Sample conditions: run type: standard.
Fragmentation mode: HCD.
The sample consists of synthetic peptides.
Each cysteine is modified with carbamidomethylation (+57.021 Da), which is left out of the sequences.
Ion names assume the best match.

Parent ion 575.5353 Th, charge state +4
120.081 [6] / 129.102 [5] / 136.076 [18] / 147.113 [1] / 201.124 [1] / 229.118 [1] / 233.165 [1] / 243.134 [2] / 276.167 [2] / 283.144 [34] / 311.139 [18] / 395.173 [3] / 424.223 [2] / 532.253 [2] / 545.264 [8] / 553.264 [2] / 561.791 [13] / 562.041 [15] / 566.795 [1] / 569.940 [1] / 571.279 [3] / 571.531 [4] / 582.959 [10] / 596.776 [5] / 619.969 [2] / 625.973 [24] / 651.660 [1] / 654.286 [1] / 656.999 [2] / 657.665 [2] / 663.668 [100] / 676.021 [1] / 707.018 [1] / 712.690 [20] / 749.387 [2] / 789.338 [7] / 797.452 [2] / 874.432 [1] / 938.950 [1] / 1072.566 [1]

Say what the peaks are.
120.081: F immonium, 129.102: y1-H2O+, 136.076: Y immonium, 147.113: y1+, 201.124: int(ID-CO), 229.118: int(ID), 243.134: int(LE), 283.144: a2+, 311.139: b2+, 395.173: y6++, 424.223: b3+, 532.253: y4+, 545.264: y14+++, 553.264: b4+, 571.279: precursor-NH3++++, 571.531: precursor-NH3++++ isotope, 582.959: y15+++, 596.776: y10++, 625.973: y16+++, 654.286: y11++, 663.668: y17+++, 712.690: y18+++, 789.338: y6+

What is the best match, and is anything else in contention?
#1 YFLELGRIDSSTKPCPQCK (firm, 99%)